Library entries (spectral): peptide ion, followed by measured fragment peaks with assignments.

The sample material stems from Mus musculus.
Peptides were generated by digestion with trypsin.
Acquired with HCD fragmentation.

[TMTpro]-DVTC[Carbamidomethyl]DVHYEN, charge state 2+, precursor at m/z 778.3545
(136.075, 57) (Y immonium)
(237.134, 128)
(265.118, 79)
(273.134, 92)
(276.065, 52)
(293.113, 116)
(301.129, 167)
(400.197, 77) (internal-VHY)
(412.161, 73) (internal-HYE-H2O)
(420.241, 178) (b1+)
(425.166, 48) (y3+)
(430.172, 68) (internal-HYE)
(519.309, 113) (b2+)
(552.277, 92)
(552.779, 140)
(557.771, 52)
(562.225, 225) (y4+)
(566.274, 280) (b7++)
(566.776, 716)
(620.356, 107) (b3+)
(634.310, 94)
(648.308, 244)
(661.293, 67) (y5+)
(698.831, 55)
(712.828, 409)
(769.850, 63)
(770.340, 157)
(780.385, 44) (b4+)
(895.414, 917) (b5+)
(966.486, 65) (a6+)
(967.492, 76) (a6+ iso1)
(994.482, 707) (b6+)
(995.485, 1000)
(1104.546, 49)
(1132.543, 66)
(1264.514, 43)
(1379.540, 41)
(1395.568, 73)
(1396.570, 104)
(1401.579, 56)
Certainty: high